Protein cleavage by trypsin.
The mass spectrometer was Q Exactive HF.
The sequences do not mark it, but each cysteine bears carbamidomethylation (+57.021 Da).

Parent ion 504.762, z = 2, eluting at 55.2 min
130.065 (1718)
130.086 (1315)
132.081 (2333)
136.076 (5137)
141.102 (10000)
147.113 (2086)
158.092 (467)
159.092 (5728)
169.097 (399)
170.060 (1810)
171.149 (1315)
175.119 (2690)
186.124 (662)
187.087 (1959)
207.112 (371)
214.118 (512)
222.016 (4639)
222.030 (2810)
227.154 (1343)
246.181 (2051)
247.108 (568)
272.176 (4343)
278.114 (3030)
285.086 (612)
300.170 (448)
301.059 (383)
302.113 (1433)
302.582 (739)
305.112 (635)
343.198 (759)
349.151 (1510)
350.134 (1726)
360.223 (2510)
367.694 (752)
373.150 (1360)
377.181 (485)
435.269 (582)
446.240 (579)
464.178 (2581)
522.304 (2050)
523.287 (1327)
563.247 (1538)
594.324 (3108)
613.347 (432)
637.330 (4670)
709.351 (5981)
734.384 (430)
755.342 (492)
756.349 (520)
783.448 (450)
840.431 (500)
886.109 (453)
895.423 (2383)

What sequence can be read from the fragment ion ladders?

The precursor has m/z 504.762 and charge 2+, which gives a neutral mass of 1007.509 Da.

y series, read from the C-terminus, starting from water plus a proton (19.018):
y1 147.113: +128.095 = K
y2 246.181: +99.068 = V
y3 360.223: +114.042 = N
y4 523.287: +163.064 = Y
y5 594.324: +71.037 = A
y6 709.351: +115.027 = D
y7 895.423: +186.072 = W
Difference between MH+ and the last y ion: 113.09 = L/I

Assigned peptide IWDAYNVK, theoretical mass 1007.508 Da. Note that the steps do not separate L from I.

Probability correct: 0.99
Peak annotations:
147.11,y1
246.18,y2
360.22,y3
523.29,y4
594.32,y5
709.35,y6
895.42,y7
300.17,b2
130.09,y1-17
343.20,y3-17
272.18,a2
349.15,AYN internal
350.13,DAY internal
373.15,WDA internal
377.18,YNV internal
464.18,DAYN internal
136.08,imm. Y
159.09,imm. W